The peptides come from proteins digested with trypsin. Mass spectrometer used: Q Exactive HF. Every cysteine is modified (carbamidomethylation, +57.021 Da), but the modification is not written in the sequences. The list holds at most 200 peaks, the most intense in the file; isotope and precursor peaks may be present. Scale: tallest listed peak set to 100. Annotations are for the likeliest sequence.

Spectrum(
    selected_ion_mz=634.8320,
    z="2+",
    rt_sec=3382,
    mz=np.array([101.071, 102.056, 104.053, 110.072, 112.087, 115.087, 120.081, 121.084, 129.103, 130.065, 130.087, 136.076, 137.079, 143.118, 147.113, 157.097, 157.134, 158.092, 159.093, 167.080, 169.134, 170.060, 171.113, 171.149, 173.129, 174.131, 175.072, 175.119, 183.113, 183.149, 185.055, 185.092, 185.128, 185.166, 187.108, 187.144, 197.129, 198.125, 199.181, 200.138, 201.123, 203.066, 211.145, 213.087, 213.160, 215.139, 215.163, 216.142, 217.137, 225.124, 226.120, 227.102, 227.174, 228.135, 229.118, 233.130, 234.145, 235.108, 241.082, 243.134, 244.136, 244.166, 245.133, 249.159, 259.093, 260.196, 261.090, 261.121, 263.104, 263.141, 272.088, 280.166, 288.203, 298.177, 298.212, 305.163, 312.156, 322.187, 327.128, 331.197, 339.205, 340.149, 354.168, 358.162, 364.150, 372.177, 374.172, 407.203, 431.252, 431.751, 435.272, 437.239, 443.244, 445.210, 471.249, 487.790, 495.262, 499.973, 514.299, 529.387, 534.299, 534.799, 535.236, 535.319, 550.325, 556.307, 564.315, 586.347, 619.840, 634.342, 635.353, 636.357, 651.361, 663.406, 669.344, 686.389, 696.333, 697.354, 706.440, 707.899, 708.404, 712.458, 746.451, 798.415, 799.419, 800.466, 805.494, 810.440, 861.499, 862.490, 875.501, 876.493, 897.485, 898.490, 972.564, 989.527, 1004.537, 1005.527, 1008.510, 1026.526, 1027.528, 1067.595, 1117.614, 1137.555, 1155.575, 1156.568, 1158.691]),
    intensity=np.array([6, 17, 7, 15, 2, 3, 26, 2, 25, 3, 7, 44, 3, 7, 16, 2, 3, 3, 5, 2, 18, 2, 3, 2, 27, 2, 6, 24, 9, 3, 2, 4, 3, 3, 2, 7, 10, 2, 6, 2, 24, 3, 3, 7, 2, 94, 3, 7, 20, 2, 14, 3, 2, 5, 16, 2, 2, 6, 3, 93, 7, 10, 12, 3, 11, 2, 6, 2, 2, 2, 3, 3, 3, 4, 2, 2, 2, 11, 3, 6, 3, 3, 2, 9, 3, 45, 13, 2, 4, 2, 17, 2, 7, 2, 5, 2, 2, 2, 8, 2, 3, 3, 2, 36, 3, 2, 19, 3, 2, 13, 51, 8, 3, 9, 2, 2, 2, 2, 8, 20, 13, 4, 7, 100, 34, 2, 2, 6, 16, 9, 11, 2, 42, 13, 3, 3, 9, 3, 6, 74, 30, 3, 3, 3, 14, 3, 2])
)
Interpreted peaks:
ion	m/z
y1 +R	175.119
y2 +F	322.187
y3 +I	435.272
y4 +E	564.315
y6 +YA	798.415
y7 +V	897.485
y8 +E	1026.526
y9 +E	1155.575
b2 +LE	243.134
b3 +E	372.177
b4 +V	471.249
y1-17	158.092
y2-17	305.163
y8-18	1008.510
y9-18	1137.555
b2-18	225.124
b3-18	354.168
a2	215.139
int. EV-28	201.123
int. EV	229.118
int. YA	235.108
int. EE-18	241.082
int. EE	259.093
int. VY	263.141
int. EEV-18	340.149
int. EEV	358.162
int. YAE	364.150
Imm-E	102.056
Imm-R-17	112.087
Imm-F	120.081
Imm-Y	136.076
Imm-F M+1	121.084
Imm-Y M+1	137.079
a2 M+1	216.142
b2 M+1	244.136
y6 M+1	799.419
y7 M+1	898.490
y8 M+1	1027.528
Candidates:
1) LEEVYAEIFR - 0.99
Chemical formula: C59H89N13O18 | Monoisotopic mass: 1267.6449 Da | Explained intensity: 55% | Bond coverage: 8 of 9 | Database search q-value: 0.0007 | Order not shown by the fragments: Y5-A6